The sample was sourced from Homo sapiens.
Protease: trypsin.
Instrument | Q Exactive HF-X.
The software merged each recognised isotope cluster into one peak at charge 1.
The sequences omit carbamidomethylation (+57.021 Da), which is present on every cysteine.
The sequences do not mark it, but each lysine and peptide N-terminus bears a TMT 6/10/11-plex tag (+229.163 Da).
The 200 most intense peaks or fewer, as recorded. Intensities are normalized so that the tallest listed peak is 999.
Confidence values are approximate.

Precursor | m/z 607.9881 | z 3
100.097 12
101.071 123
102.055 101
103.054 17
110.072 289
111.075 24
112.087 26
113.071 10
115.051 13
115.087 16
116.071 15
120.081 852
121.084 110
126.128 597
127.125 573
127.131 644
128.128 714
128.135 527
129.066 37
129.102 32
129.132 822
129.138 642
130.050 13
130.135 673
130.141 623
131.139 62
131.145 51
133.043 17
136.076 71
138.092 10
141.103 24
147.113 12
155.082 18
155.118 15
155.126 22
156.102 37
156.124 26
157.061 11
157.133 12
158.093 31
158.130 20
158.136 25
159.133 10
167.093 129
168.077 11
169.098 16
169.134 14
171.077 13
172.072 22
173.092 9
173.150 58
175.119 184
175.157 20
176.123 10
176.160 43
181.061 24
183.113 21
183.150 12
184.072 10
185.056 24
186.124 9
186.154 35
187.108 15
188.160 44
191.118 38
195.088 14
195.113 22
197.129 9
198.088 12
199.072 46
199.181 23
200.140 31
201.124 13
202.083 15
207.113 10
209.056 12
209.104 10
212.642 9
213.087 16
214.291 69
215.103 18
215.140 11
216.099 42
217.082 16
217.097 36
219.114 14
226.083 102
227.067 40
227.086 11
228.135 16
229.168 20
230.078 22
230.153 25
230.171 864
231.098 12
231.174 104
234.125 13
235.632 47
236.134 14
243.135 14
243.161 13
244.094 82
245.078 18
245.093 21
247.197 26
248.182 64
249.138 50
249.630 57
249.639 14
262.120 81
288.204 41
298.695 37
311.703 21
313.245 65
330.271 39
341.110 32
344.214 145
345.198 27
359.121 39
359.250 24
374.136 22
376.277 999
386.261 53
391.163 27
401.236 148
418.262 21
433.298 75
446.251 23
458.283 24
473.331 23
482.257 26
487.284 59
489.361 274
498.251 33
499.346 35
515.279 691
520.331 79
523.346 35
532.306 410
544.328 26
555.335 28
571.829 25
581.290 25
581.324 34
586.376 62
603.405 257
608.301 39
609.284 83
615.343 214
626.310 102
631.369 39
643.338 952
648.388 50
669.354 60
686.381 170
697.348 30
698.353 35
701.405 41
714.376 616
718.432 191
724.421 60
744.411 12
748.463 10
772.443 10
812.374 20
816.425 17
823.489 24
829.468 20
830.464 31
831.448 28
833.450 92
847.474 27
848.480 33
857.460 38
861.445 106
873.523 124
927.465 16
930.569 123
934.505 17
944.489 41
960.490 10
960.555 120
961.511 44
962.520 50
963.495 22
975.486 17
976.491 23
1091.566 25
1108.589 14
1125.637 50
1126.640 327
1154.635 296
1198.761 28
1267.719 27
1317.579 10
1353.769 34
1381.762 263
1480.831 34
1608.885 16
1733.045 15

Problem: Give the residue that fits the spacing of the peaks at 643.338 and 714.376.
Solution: Difference 71.038, in line with alanine (A) (residue mass 71.037).

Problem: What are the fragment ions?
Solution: 376.277 (y1+) | 489.361 (y2+) | 603.405 (y3+) | 718.432 (y4+) | 847.474 (y5+) | 961.511 (y6+) | 1108.589 (y7+) | 344.214 (b1+) | 401.236 (b2+) | 515.279 (b3+) | 643.338 (b4+) | 714.376 (b5+) | 861.445 (b6+) | 975.486 (b7+) | 359.250 (y1-NH3+) | 586.376 (y3-NH3+) | 701.405 (y4-NH3+) | 829.468 (y5-H2O+) | 944.489 (y6-NH3+) | 1091.566 (y7-NH3+) | 498.251 (b3-NH3+) | 626.310 (b4-NH3+) | 697.348 (b5-NH3+) | 487.284 (a3+) | 615.343 (a4+) | 686.381 (a5+) | 833.450 (a6+) | 172.072 (internal GN) | 191.118 (internal AF-CO) | 200.140 (internal NL-CO) | 202.083 (internal DN-CO) | 216.099 (internal NE-CO) | 217.082 (internal ED-CO) | 219.114 (internal AF) | 226.083 (internal NE-H2O) | 227.067 (internal ED-H2O) | 228.135 (internal NL) | 230.078 (internal DN) | 234.125 (internal FN-CO) | 244.094 (internal NE) | 245.078 (internal ED) | 262.120 (internal FN) | 341.110 (internal NED-H2O) | 359.121 (internal NED) | 391.163 (internal FNE) | 101.071 (immonium Q) | 102.055 (immonium E) | 120.081 (immonium F) | 230.171 (intact tag) | 126.128 (reporter) | 127.125 (reporter) | 127.131 (reporter) | 128.128 (reporter) | 128.135 (reporter) | 129.132 (reporter) | 129.138 (reporter) | 130.135 (reporter) | 130.141 (reporter) | 131.139 (reporter) | 131.145 (reporter) | 121.084 (immonium F isotope) | 227.086 (internal NE-H2O isotope) | 231.174 (intact tag isotope) | 962.520 (y6+ isotope)

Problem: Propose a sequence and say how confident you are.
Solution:
* NGNQAFNEDNLK (confidence 99%)

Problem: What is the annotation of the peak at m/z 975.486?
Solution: The peak at m/z 975.486 belongs to b7+, i.e. the first 7 residues (NGNQAFN), charge 1+.

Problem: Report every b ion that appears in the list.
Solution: b1, b2, b3, b4, b5, b6 and b7.